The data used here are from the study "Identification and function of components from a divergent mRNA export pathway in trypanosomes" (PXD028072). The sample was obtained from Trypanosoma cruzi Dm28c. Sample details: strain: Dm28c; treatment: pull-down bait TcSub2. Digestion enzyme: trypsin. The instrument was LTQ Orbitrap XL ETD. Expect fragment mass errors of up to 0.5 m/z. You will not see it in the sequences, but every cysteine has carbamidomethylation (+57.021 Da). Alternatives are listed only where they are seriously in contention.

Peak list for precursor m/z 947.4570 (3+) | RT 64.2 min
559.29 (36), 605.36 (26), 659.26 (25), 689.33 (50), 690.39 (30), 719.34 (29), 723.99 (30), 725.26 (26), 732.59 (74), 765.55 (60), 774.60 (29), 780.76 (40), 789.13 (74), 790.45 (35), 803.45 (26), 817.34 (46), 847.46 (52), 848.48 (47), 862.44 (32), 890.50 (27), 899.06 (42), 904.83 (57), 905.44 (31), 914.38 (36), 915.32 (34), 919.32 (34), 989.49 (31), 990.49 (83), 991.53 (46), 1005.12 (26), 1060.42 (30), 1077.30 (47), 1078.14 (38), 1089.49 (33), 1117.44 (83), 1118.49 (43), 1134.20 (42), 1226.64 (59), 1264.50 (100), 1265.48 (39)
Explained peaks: 689.33 is y_6+ | 817.34 is y_8+ | 1060.42 is y_10+ | 1117.44 is y_11+ | 1264.50 is y_12+ | 1077.30 is y_19++ | 1134.20 is y_20++ | 1226.64 is y_22++ | 990.49 is b_9+ | 732.59 is b_13++ | 789.13 is b_14++ | 862.44 is b_15++ | 659.26 is a_7+ or b_12++ | 991.53 is b_9+ iso1 | 1118.49 is y_11+ iso1 | 1265.48 is y_12+ iso1
Putative peptide: AGPYGQIFRPDNFIFGQS(+27.99)GAGNNWAK
Conf.: possible
Other candidates: -
Measured neutral mass: 2839.349 Da